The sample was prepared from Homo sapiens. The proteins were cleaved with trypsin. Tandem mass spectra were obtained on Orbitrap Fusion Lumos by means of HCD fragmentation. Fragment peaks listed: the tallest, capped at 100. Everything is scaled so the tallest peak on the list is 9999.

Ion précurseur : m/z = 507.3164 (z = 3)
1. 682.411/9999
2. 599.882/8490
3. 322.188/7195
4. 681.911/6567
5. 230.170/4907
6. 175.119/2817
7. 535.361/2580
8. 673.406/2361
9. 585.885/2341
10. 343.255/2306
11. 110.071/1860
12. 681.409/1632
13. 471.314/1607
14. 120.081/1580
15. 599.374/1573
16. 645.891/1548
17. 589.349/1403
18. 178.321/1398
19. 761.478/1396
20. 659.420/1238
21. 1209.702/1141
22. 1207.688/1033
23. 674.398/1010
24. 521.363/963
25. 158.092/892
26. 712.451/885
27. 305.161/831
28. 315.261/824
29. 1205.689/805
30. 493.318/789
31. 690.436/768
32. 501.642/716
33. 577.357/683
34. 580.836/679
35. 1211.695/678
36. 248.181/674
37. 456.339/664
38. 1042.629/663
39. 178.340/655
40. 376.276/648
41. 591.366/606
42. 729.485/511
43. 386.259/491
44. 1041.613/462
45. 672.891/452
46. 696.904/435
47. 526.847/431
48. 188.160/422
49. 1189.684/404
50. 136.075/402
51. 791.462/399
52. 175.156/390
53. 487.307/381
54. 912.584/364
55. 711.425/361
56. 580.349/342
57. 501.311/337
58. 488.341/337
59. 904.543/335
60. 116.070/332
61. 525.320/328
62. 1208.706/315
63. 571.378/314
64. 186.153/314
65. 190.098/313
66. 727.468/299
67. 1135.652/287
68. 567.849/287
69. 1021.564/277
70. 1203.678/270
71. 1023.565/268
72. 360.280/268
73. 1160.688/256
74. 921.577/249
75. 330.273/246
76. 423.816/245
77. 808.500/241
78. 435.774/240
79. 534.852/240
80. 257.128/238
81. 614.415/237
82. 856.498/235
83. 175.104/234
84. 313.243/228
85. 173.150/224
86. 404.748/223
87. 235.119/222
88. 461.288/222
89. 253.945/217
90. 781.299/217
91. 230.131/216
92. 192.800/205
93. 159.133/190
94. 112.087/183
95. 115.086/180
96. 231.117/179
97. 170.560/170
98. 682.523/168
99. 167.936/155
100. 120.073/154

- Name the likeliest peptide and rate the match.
  - (tmt)-LQQLK(tmt)EFR: firm

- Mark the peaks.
  175.119 y1; 322.188 y2; 404.748 y4++; 921.577 y5; 461.288 y5++; 525.320 y6++; 589.349 y7++; 343.255 b1; 471.314 b2; 599.374 b3; 712.451 b4; 535.361 b5++; 599.882 b6++; 158.092 y1-NH3; 305.161 y2-NH3; 791.462 y4-NH3; 904.543 y5-NH3; 580.349 y7-H2O++; 580.836 y7-NH3++; 526.847 b5-NH3++; 591.366 b6-NH3++; 315.261 a1; 571.378 a3; 501.311 precursor-H2O+++; 501.642 precursor-NH3+++; 487.307 int. K(tmt)E; 727.468 int. QQLK(tmt); 112.087 Imm-R-NH3; 120.081 Imm-F; 230.170 tag ion

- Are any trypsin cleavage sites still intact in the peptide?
  The number of missed sites is 1: after K5.

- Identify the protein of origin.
  Threonine--tRNA ligase 1, cytoplasmic (TARS1, P26639), residues 708 to 715.

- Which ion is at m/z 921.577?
  The ion at m/z 921.577 is y5, corresponding to the last 5 residues (LKEFR), charge 1+.